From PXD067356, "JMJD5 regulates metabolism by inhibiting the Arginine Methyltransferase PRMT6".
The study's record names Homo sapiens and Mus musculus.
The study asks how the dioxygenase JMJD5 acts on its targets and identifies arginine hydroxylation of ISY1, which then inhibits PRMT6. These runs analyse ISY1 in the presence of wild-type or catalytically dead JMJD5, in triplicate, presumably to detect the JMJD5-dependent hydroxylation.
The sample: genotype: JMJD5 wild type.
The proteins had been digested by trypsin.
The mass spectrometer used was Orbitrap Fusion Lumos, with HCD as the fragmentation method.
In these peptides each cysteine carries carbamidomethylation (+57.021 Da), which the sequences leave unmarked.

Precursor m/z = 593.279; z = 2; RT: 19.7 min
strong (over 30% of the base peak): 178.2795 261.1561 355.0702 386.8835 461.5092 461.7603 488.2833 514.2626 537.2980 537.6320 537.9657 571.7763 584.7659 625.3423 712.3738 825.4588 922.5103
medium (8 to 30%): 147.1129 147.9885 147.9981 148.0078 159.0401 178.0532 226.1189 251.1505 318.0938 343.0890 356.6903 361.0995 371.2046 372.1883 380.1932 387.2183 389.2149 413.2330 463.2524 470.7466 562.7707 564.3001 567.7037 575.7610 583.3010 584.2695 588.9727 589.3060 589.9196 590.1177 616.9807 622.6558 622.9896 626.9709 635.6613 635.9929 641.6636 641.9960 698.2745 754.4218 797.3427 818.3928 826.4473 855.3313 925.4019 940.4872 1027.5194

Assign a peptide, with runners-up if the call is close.
(+43.01)-DSDLSHVQNK, probability 85%

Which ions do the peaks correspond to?
y1+ +K = 147.1129, y2+ +N = 261.1561, y3+ +Q = 389.2149, y4+ +V = 488.2833, y5+ +H = 625.3423, y6+ +S = 712.3738, y6++ = 356.6903, y7+ +L = 825.4588, y7++ = 413.2330, y8+ +D = 940.4872, y8++ = 470.7466, y9+ +S = 1027.5194, y9++ = 514.2626, b1+ +(+43.01)-D = 159.0401, b3+ +SD = 361.0995, b6+ +LSH = 698.2745, b7+ +V = 797.3427, b8+ +Q = 925.4019, y3-H2O+ = 371.2046, y3-NH3+ = 372.1883, b3-H2O+ = 343.0890, p-H2O++ = 584.2695, p-NH3++ = 584.7659